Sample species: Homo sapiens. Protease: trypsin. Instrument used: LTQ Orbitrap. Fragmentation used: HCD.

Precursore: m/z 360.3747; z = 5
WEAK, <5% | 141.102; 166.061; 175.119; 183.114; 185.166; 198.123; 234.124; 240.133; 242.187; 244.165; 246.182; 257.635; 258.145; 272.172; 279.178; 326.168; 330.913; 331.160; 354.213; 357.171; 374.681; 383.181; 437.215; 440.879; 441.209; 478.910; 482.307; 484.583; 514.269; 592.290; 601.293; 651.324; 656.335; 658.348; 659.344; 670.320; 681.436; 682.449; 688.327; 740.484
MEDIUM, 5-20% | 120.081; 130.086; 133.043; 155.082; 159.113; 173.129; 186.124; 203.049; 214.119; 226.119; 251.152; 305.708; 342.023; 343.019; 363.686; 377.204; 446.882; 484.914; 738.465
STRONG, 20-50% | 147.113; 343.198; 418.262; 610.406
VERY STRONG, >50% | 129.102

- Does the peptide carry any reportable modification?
  Yes. Modification entry: carbamidomethylation on C1.

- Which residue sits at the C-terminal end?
  Lysine (K)

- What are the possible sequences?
  - C[Carbamidomethyl]SVLHEGLHNHHTEK, confident

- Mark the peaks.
  147.11,y1
377.20,y3
514.27,y4
257.64,y4^2
651.32,y5
326.17,y5^2
383.18,y6^2
601.29,y10^2
446.88,y11^3
484.58,y12^3
129.10,y1-18
130.09,y1-17
258.15,y2-18
592.29,y10-18^2
133.04,a1
437.22,int(LHEG)
484.91,y12^3 iso1

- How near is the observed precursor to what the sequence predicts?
  The error is -0.3 ppm, given a calculated m/z of 360.3748.

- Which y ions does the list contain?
  y1, y3, y4, y5, y6, y10, y11 and y12.